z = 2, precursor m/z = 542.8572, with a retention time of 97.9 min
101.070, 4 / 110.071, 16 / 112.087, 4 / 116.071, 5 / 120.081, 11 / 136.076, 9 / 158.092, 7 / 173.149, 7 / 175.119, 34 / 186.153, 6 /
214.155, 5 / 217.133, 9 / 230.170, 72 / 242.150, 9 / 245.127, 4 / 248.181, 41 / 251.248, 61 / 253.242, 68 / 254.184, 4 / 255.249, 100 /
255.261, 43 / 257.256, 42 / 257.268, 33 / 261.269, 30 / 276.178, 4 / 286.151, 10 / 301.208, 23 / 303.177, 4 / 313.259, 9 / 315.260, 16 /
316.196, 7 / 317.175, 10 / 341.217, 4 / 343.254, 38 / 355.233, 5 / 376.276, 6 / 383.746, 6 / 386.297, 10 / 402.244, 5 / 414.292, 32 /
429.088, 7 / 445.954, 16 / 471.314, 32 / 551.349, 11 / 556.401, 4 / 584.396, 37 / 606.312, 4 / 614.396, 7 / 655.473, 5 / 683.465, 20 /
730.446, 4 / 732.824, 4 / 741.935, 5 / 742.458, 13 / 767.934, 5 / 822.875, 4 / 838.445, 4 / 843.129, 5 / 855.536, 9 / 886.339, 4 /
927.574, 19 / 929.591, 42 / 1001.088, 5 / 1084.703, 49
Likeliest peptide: (+229.16)-LQLVVQR (firm)
Backbone bonds with an ion: 6 of 6
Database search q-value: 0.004
Fragment assignments: imm(Q) 101.070 | imm(R-NH3) 112.087 | y1-NH3 158.092 | y1 175.119 | cleaved tag 230.170 | y2-NH3 286.151 | y2 303.177 | a1 315.260 | QLV internal 341.217 | b1 343.254 | y3 402.244 | b2 471.314 | a3 556.401 | b3 584.396 | y5 614.396 | a4 655.473 | b4 683.465 | y6 742.458 | p 1084.703

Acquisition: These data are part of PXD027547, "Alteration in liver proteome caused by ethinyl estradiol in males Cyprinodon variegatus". The sample derives from Cyprinodon variegatus. Recorded for this sample: run type: fraction series; material: liver; sex: male; TMT mix: 5 ethinyl estradiol 100 ng/L pools and 5 solvent control (DMSO) pools; time: 7 days exposure. Digested with trypsin. The measurements were made on LTQ Orbitrap Elite.